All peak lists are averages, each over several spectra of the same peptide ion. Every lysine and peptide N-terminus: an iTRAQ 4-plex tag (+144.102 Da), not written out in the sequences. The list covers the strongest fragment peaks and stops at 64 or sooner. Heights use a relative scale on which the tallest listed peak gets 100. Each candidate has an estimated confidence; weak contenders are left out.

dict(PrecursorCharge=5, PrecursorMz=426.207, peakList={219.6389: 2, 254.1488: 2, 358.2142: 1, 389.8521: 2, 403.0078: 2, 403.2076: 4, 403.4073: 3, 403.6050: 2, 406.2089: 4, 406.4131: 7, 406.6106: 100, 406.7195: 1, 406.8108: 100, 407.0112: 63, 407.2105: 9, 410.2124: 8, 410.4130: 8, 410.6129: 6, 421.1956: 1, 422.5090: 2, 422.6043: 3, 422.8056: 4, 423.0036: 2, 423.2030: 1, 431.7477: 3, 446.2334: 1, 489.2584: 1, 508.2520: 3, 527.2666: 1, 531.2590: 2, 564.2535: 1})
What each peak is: y4 446.2334 | y6²⁺ +IR 358.2142 | y7²⁺ +F 431.7477 | y8²⁺ +D 489.2584 | y12³⁺ 508.2520 | b2²⁺ +RH 219.6389 | b8³⁺ 422.5090 | b3-H3PO4²⁺ 254.1488 | prec-H3PO4⁵⁺ 406.6106 | prec-H2O⁵⁺ 422.6043 | prec-NH3⁵⁺ 422.8056 | prec-H3PO4⁵⁺+i 406.8108 | prec-H3PO4⁵⁺+2i 407.0112 | prec-H3PO4⁵⁺+3i 407.2105 | prec-NH3⁵⁺+i 423.0036 | prec-NH3⁵⁺+2i 423.2030
Best candidate: RHS[+79.9663]MREEDFIRPSSR
ID confidence: 90%
Next best: none found
Mods: phosphorylation on S3 | Chemical formula: C82[13C]3H140N30[15N]O29PS | Intensity explained: 85% | Bond coverage: 6 of 14

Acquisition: The sample derives from Mus musculus. Precursors were fragmented using HCD.